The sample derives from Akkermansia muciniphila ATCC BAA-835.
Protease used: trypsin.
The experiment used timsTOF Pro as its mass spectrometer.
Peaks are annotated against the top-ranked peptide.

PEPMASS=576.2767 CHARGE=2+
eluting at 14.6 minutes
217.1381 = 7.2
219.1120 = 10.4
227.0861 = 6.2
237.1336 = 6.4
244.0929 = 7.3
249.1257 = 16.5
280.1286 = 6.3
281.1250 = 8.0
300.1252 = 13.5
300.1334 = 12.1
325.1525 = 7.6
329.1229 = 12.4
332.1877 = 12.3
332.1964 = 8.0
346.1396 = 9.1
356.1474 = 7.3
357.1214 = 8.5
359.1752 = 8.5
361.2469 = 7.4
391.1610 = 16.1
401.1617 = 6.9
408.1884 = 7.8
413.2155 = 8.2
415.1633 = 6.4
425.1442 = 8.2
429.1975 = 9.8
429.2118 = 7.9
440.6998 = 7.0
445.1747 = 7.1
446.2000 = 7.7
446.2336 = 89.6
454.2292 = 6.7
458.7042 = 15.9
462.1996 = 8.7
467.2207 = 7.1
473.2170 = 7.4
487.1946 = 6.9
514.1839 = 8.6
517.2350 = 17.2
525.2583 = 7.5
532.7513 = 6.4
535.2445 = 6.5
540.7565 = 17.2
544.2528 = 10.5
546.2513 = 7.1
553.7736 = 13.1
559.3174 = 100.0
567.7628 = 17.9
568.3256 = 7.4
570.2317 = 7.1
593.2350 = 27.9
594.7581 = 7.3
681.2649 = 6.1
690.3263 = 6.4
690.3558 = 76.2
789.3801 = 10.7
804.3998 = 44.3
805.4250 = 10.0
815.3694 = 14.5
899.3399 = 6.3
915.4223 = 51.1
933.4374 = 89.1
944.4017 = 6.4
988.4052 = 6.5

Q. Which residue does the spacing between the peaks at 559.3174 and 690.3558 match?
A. With a residue mass of 131.0405, methionine (M) matches the gap of 131.0384.

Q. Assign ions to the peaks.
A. 219.1120 (b2), 244.0929 (int. EN), 359.1752 (int. NML), 391.1610 (int. FEN), 413.2155 (int. LNNA), 429.2118 (y4-NH3), 445.1747 (b4-NH3), 446.2336 (y4), 462.1996 (b4), 467.2207 (y8²⁺), 473.2170 (int. NMLN), 540.7565 (y9²⁺), 559.3174 (y5), 567.7628 (p-NH3²⁺), 593.2350 (b5), 690.3558 (y6), 804.3998 (y7), 915.4223 (y8-H2O), 933.4374 (y8), 988.4052 (b9-NH3)

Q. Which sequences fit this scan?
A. AFENMLNNAK (99%)

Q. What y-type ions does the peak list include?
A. y4, y5, y6, y7, y8 and y9.

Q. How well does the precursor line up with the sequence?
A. Calculated m/z: 576.2793; error: -4.6 ppm.